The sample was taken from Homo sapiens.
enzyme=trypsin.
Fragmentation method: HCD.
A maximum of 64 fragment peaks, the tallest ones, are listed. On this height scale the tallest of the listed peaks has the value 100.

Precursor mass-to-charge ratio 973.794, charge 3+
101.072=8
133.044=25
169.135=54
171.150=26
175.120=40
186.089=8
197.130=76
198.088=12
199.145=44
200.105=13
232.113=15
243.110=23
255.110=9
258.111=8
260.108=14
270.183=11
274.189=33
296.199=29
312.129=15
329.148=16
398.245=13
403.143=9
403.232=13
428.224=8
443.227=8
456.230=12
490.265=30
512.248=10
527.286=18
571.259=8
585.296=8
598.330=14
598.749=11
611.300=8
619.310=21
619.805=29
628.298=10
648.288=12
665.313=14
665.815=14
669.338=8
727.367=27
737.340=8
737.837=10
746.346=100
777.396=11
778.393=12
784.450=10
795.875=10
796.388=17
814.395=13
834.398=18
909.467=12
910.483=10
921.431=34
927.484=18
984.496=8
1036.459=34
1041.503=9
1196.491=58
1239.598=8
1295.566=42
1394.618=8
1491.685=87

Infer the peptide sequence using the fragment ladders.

Precursor (3+) at m/z 973.794: neutral mass 2918.360 Da.

y ladder from the C-terminus, baseline water + proton = 19.018:
y1 175.120: +156.102 = R
y2 274.189: +99.069 = V
y3 403.232: +129.043 = E
y4 490.265: +87.033 = S
y5 619.310: +129.045 = E
y7 834.398: +215.088 = a gap that may be N + T, or Q + S (this step gives no order)
y8 921.431: +87.033 = S
y9 1036.459: +115.028 = D
y10 1196.491: +160.032 = C(+57.02)
y11 1295.566: +99.075 = V
y12 1394.618: +99.052 = V
y13 1491.685: +97.067 = P
The gap from the last y ion to the whole peptide (MH+) is 1427.68, which corresponds to a stretch that the mass alone does not identify

The b series is read from the N-terminus and starts from a proton (1.007):
b2 199.145: +198.138 = tentatively V + V
b3 270.183: +71.038 = A
b4 398.245: +128.062 = Q
b5 527.286: +129.041 = E
b6 598.330: +71.044 = A
b7 727.367: +129.037 = tentatively E
b8 814.395: +87.028 = S
b9 927.484: +113.089 = L/I
b10 984.496: +57.012 = G

Between the cleavages of b 984.496 and y 1491.685, by the precursor mass: 444.19 = a stretch that the mass alone does not identify

These steps get as far as [gap 198.138]AQEA[gap 129.037]SLG[gap 444.19]PVVC[Carbamidomethyl]DS[gap 215.088]ESEVR, leaving the gaps open. L = Leu or Ile.

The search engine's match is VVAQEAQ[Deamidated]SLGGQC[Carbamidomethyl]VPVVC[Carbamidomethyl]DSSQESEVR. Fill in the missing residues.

198.138 Da is VV, whose residues add up to 198.137.
129.037 Da is Q[Deamidated], whose residues add up to 129.043.
444.19 Da is GQC[Carbamidomethyl]V, whose residues add up to 444.179.
215.088 Da is SQ, whose residues add up to 215.091.
Total: 2918.339 Da calculated, 2918.360 Da from the precursor.

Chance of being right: 99%
Matched peaks: 101.07 = immonium Q, 133.04 = immonium C(cam), 169.14 = VP-28 internal, 171.15 = a2, 175.12 = y1, 186.09 = GQ internal, 197.13 = VP internal, 199.15 = b2, 200.11 = AQ internal, 232.11 = C[Carbamidomethyl]V-28 internal, 243.11 = GGQ internal, 258.11 = QE internal, 260.11 = C[Carbamidomethyl]V internal, 270.18 = b3, 274.19 = y2, 296.20 = VPV internal, 329.15 = AQE internal, 398.25 = b4, 403.14 = GGQC[Carbamidomethyl] internal, 403.23 = y3, 456.23 = C[Carbamidomethyl]VPV internal, 490.27 = y4, 527.29 = b5, 571.26 = PVVC[Carbamidomethyl]D internal, 598.33 = b6, 598.75 = y10^2, 619.31 = y5, 648.29 = y11^2, 727.37 = b7, 737.34 = y13-18^2, 737.84 = y13-17^2, 746.35 = y13^2, 795.88 = y14^2, 796.39 = b8-18, 814.40 = b8, 834.40 = y7, 909.47 = b9-18, 921.43 = y8, 927.48 = b9, 984.50 = b10, 1036.46 = y9, 1196.49 = y10, 1295.57 = y11, 1394.62 = y12, 1491.69 = y13